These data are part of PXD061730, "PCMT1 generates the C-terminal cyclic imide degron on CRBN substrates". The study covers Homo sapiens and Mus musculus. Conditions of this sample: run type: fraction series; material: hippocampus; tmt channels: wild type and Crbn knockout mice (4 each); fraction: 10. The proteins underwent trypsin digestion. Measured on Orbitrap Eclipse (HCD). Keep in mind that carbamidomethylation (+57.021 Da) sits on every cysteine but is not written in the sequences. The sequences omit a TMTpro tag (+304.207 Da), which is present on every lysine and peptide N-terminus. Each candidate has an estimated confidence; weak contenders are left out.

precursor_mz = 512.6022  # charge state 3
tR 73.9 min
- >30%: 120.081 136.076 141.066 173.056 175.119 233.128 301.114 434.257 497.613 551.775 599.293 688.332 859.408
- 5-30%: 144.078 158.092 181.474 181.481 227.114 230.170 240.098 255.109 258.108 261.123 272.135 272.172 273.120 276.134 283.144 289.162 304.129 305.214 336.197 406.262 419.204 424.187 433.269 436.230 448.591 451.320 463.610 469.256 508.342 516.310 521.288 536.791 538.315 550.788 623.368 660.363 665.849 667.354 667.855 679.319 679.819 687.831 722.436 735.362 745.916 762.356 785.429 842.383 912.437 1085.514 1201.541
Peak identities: y_1 +R = 175.119, y_2 +N = 289.162, y_3 +F = 436.230, y_4 +Y = 599.293, y_5 +Y = 762.356, y_6 +P = 859.408, y_8^2 +SR = 551.775, b_1 +E = 434.257, b_2 +S = 521.288, b_5^2 +RPY = 469.256, b_6^2 +Y = 550.788, y_1-17 = 158.092, y_2-17 = 272.135, y_3-17 = 419.204, y_6-17 = 842.383, y_8-17 = 1085.514, b_3-17 = 660.363, a_1 = 406.262, internal-PYY = 424.187, imm F = 120.081, imm Y = 136.076, tag ion = 305.214
Top hit: ESRPYYFNR
Estimated probability: 0.99
Runners-up: none
Elemental formula: C64[13C]7H103N17[15N]2O19 | Calculated mass: 1534.7853 Da | Protein: mRNA (2'-O-methyladenosine-N(6)-)-methyltransferase (Pcif1, P59114) | Position in protein: 57-65 | Organism: Mus musculus